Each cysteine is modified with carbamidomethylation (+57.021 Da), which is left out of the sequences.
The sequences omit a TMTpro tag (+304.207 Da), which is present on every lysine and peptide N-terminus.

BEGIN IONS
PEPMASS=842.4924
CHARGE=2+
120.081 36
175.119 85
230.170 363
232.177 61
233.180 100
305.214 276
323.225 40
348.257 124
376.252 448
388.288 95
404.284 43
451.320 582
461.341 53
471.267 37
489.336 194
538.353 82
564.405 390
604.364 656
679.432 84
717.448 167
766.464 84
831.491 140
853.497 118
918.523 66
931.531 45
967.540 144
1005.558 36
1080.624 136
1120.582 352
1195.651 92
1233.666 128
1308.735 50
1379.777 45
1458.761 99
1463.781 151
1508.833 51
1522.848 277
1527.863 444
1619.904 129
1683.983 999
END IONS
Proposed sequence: AIDINSSDIK - 99%
Mods: only the fixed ones; Elemental formula: C61[13C]14H128N14[15N]4O24; Monoisotopic mass: 1682.9700 Da; Error: +0.1 ppm; Share of listed intensity explained: 71%; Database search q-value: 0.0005; From protein: Protein unc-45 homolog B (UNC45B, Q8IWX7); Protein's organism: Homo sapiens; Precursor neutral mass: 1682.970 Da; Residues the ladder does not order: none
Assignments:
y1	451.32
y2	564.41
y3	679.43
y4	766.46
y5	853.50
y6	967.54
y7	1080.62
y8	1195.65
y9	1308.74
b1	376.25
b2	489.34
b3	604.36
b4	717.45
b5	831.49
b6	918.52
b7	1005.56
b8	1120.58
b9	1233.67
a1	348.26
a2	461.34
p	1683.98
cleaved tag	305.21

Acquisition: The sample comes from Homo sapiens. For digestion, trypsin was used. Analysis was carried out on Q Exactive HF-X. Charge deconvolution was applied to those fragments whose charge was readable.